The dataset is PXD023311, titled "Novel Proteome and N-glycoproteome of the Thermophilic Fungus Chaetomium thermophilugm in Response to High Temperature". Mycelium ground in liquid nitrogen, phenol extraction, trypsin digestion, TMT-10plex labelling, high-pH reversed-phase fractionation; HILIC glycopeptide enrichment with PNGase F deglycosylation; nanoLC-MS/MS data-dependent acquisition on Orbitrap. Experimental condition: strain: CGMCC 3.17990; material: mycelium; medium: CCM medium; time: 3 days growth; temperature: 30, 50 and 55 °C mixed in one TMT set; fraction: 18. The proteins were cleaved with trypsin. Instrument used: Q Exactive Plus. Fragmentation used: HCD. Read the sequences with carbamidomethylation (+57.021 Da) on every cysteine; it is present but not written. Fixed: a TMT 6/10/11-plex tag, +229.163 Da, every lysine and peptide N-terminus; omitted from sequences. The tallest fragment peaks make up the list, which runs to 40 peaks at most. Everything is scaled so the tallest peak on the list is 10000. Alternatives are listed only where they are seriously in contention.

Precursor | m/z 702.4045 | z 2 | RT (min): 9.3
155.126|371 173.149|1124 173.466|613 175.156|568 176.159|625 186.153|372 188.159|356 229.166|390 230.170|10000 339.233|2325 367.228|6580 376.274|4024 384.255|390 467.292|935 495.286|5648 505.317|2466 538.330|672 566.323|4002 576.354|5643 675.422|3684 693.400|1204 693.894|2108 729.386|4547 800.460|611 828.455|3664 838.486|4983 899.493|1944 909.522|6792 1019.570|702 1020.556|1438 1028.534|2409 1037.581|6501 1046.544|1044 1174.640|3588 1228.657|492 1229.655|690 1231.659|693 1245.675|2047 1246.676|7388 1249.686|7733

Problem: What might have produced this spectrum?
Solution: {"HQAYVAEK": 0.99}

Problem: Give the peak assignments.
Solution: 230.170 is whole tag; 339.233 is a1+; 367.228 is b1+; 376.274 is y1+; 467.292 is a2+; 495.286 is b2+; 505.317 is y2+; 538.330 is a3+; 566.323 is b3+; 576.354 is y3+; 675.422 is y4+; 693.400 is p-H2O++; 693.894 is p-NH3++; 729.386 is b4+; 800.460 is a5+; 828.455 is b5+; 838.486 is y5+; 899.493 is b6+; 909.522 is y6+; 1019.570 is y7-H2O+; 1020.556 is y7-NH3+; 1028.534 is b7+; 1037.581 is y7+

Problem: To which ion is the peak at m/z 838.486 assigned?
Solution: m/z: 838.486 | Ion: y5+ | Description: the last 5 residues (YVAEK), charge 1+

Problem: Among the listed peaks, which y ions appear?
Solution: y1, y2, y3, y4, y5, y6 and y7.

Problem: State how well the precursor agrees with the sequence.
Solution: The calculated m/z comes out at 702.4060, for an error of -2.1 ppm.